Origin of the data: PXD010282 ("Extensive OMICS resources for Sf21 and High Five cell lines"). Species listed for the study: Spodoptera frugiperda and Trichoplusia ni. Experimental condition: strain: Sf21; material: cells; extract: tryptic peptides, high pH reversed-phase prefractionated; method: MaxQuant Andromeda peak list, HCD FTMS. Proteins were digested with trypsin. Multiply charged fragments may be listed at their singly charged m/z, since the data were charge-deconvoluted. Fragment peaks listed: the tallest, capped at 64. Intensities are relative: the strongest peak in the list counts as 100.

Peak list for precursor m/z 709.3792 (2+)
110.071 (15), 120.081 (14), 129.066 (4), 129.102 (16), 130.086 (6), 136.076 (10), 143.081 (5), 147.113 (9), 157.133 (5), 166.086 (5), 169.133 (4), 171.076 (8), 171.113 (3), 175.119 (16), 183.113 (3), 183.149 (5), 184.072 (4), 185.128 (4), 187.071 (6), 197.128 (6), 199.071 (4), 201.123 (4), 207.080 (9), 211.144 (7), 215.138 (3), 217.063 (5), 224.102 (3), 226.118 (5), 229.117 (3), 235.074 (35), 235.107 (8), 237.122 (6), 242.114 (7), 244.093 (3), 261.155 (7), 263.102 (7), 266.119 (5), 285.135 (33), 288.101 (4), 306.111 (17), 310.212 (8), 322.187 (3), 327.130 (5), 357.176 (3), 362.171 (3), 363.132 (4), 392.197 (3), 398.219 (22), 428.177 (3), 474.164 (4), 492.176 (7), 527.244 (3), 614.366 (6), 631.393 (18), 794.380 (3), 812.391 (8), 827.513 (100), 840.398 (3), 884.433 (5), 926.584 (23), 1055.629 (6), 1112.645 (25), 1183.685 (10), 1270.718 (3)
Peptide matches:
* M[Oxidation]SAGEVPVPIVFR (prob. 0.99)
Bond coverage: 9 of 12
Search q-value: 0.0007
Peptide ends: one end was not made by the enzyme
Order not shown by the fragments: P7-V8, P9-V11
Annotation: 120.081 imm. F, 129.066 int AG, 169.133 int VP-CO, 171.076 b2-CH4SO, 175.119 y1, 183.149 int PI-CO, 187.071 int GE, 197.128 int VP, 201.123 int EV-CO, 207.080 a2, 211.144 int PI, 217.063 b2-H2O, 229.117 int EV, 235.074 b2, 242.114 b3-CH4SO, 288.101 b3-H2O, 306.111 b3, 310.212 int VPI, 322.187 y2, 357.176 int AGEV, 363.132 b4, 428.177 b5-CH4SO, 474.164 b5-H2O, 492.176 b5, 527.244 b6-CH4SO, 614.366 y5-NH3, 631.393 y5, 827.513 y7, 926.584 y8, 1055.629 y9, 1112.645 y10, 1183.685 y11, 1270.718 y12